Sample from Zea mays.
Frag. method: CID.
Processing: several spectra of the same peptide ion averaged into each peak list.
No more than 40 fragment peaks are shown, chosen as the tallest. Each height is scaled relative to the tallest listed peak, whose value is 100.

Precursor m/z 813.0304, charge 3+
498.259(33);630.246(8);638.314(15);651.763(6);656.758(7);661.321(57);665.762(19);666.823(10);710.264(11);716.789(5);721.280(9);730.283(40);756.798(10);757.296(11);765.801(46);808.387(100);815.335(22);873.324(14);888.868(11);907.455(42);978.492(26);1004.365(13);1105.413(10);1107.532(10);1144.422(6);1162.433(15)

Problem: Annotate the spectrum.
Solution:
498.259 y5+
661.321 y6+
808.387 y7+
907.455 y8+
978.492 y9+
1107.532 y10+
638.314 y12++
666.823 y13++
710.264 b6+
873.324 b7+
1004.365 b8+
1105.413 b9+
1162.433 b10+
630.246 b11++
665.762 b12++
730.283 b13++
765.801 b14++
815.335 b15++
888.868 b16++
1144.422 b10-H2O+
656.758 b12-H2O++
721.280 b13-H2O++
756.798 b14-H2O++
757.296 b14-H2O++ isotope

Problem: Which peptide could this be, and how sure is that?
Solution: EDDNHVYMTGPAEAVFYGSVVH (0.99)